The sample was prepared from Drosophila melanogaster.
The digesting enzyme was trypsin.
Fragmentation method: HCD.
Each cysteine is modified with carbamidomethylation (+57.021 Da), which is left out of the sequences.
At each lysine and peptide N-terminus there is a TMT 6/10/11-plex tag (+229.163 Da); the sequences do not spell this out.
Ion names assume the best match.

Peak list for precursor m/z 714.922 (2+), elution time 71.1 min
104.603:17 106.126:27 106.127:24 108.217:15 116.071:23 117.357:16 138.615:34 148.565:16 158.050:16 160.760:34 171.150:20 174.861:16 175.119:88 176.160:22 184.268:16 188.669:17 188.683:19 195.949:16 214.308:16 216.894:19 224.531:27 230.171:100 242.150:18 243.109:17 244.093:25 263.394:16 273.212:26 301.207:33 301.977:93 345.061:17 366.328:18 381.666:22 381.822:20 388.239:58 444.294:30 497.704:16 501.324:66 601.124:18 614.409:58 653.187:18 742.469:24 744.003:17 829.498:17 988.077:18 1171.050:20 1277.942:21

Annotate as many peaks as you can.
230.17	intact tag
175.12	y_1
501.32	b_3
614.41	b_4
388.24	b_2
301.21	b_1
444.29	y_4
273.21	a_1
742.47	b_5

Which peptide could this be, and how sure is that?
ASLLQNEAVVR, 0.99

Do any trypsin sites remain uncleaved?
None were missed.

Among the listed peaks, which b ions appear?
b1, b2, b3, b4 and b5.

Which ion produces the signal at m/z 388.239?
The m/z 388.239 peak is b_2, meaning the first 2 residues (AS), charge 1+.

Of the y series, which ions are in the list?
y1 and y4.